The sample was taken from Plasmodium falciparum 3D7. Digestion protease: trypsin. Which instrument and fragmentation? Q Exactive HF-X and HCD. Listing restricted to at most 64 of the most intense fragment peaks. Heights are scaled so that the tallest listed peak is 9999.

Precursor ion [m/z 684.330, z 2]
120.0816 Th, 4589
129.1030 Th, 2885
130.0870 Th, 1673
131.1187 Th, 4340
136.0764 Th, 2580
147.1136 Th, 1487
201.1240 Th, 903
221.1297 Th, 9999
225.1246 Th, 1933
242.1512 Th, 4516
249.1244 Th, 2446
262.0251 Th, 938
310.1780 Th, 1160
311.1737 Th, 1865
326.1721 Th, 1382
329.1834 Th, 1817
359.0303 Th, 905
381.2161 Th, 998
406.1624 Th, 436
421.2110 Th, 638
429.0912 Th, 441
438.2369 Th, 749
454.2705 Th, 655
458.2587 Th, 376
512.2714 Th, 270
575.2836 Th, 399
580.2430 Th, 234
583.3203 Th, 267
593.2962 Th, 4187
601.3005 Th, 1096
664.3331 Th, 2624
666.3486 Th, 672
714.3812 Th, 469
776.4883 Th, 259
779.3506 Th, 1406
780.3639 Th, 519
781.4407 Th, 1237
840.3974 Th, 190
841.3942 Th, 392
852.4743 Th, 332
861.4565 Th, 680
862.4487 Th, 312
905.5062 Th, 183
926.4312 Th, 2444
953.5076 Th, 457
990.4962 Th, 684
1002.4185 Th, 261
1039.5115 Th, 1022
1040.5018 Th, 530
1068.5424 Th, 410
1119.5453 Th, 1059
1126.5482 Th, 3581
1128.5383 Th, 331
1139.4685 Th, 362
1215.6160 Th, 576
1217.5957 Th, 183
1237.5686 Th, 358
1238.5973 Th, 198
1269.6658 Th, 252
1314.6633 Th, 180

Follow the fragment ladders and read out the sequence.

The 2+ precursor at m/z 684.330 corresponds to a neutral mass of 1366.645 Da.

From the C-terminus, the y series, with water plus one proton (19.018) as its origin:
y1 147.1136: +128.0958 = K
y2 310.1780: +163.0644 = Y
y3 438.2369: +128.0589 = Q
y4 601.3005: +163.0636 = Y
y5 714.3812: +113.0807 = L/I
y6 861.4565: +147.0753 = F
y7 990.4962: +129.0397 = E
y8 1119.5453: +129.0491 = E
End of the y ladder to MH+: 248.11 = tentatively F + T, order unknown

Combined: <gap 248.11>EEFLYQYK. These steps give only the mass of each gap. Any L could be I.

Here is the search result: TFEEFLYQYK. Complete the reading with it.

248.11 Da is TF, whose residues add up to 248.116.
Calculated mass 1366.645 Da; observed 1366.645 Da.

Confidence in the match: 99%
Ion assignments: {"y1": 147.1136, "y2": 310.1780, "y3": 438.2369, "y4": 601.3005, "y5": 714.3812, "y6": 861.4565, "y7": 990.4962, "y8": 1119.5453, "b2": 249.1244, "y1-H2O": 129.1030, "y1-NH3": 130.0870, "y3-NH3": 421.2110, "a2": 221.1297, "FEE internal": 406.1624, "imm(F)": 120.0816, "imm(Y)": 136.0764}